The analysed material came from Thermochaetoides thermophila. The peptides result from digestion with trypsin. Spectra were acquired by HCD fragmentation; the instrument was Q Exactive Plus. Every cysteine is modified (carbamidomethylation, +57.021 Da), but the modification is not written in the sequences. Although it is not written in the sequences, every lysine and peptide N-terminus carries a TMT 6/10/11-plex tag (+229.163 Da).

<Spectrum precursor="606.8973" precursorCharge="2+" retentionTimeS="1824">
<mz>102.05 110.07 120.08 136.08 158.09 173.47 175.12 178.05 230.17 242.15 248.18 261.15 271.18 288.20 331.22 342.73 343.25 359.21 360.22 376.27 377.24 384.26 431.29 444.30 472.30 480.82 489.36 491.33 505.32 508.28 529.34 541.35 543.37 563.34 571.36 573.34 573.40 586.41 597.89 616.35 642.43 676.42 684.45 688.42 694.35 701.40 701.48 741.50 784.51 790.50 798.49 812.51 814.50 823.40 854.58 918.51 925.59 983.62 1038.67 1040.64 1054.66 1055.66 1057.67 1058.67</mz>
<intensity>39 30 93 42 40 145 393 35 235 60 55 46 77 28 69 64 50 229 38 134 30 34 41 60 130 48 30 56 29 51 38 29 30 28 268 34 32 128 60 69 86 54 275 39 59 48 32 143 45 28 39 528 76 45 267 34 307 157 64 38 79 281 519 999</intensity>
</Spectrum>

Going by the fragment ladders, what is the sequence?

The precursor sits at m/z 606.8973 with charge 2+, so the neutral mass is 1211.780 Da.

From a start of water plus a proton (19.018), the y ions read from the C-terminal end:
y1 175.12: +156.10 = R
y2 288.20: +113.08 = L/I
y4 529.34: +241.14 = possibly L/I + Q (order not shown)
y5 642.43: +113.09 = L/I
y6 741.50: +99.07 = V
y7 854.58: +113.08 = L/I
Gap from the last y ion to MH+: 358.21 = E with the terminal +229.16

Reading from the N-terminal end, the b series starts at a proton (1.007):
b1 359.21: +358.20 = E with the terminal +229.16
b2 472.30: +113.09 = L/I
b3 571.36: +99.06 = V
b4 684.45: +113.09 = L/I
b5 812.51: +128.06 = Q
b6 925.59: +113.08 = L/I
b7 1038.67: +113.08 = L/I
Remaining mass between the last b ion and MH+ - H2O: 156.11 = R

The peptide comes out as EIVLQLIR, calculated mass 1211.780 Da. These steps cannot tell L from I.

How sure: 99%
Peak annotations: 102.05 immonium E, 158.09 y(1)-NH3+, 175.12 y(1)+, 230.17 intact tag, 242.15 LQ internal, 271.18 y(2)-NH3+, 288.20 y(2)+, 331.22 a(1)+, 359.21 b(1)+, 384.26 y(3)-NH3+, 444.30 a(2)+, 472.30 b(2)+, 529.34 y(4)+, 543.37 a(3)+, 571.36 b(3)+, 597.89 precursor-H2O++, 642.43 y(5)+, 684.45 b(4)+, 741.50 y(6)+, 784.51 a(5)+, 812.51 b(5)+, 854.58 y(7)+, 925.59 b(6)+, 1038.67 b(7)+